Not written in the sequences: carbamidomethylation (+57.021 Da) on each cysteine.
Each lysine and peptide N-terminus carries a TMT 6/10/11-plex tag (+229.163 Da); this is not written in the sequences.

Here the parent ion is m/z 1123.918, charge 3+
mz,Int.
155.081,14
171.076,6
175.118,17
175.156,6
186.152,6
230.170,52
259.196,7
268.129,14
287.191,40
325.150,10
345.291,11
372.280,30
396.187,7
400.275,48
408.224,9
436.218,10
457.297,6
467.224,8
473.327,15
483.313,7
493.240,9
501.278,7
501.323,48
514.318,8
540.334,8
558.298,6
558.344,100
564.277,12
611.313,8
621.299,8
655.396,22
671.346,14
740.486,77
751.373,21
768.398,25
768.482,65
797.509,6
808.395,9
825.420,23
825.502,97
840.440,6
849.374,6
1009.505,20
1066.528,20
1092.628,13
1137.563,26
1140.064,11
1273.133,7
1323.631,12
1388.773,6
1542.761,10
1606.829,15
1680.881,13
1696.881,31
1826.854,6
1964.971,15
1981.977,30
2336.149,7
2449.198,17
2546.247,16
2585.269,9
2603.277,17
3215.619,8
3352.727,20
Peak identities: 175.12 (y1 +R), 501.28 (y5), 558.30 (y6 +G), 671.35 (y7 +P[+15.9949]), 768.40 (y8 +P), 825.42 (y9 +G), 1009.51 (y11 +PS), 1066.53 (y12 +G), 1137.56 (y13 +A), 1323.63 (y15 +GE), 1680.88 (y16 +K), 1273.13 (y26^2), 287.19 (b1 +G), 400.28 (b2 +L), 501.32 (b3 +T), 558.34 (b4 +G), 655.40 (b5 +P), 768.48 (b6 +I), 825.50 (b7 +G), 1092.63 (b10 +PP[+15.9949]G), 751.37 (y8-17), 808.40 (y9-17), 483.31 (b3-18), 540.33 (b4-18), 259.20 (a1), 372.28 (a2), 473.33 (a3), 740.49 (a6), 797.51 (a7), 155.08 (int GP), 171.08 (int P[+15.9949]G), 268.13 (int GPP[+15.9949]), 325.15 (int GPP[+15.9949]G), 230.17 (cleaved tag)
Top hit: GLTGPIGPP[+15.9949]GP[+15.9949]AGAP[+15.9949]GDKGEAGPSGPP[+15.9949]GPTGAR (confidence 0.55); alternatively other (confidence 0.45)

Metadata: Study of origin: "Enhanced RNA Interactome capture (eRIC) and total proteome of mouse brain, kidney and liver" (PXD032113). The sample was taken from Mus musculus. Sample details: strain: C57BL/6J; genotype: wild type. For digestion, trypsin was used. Instrument | Orbitrap Fusion Lumos.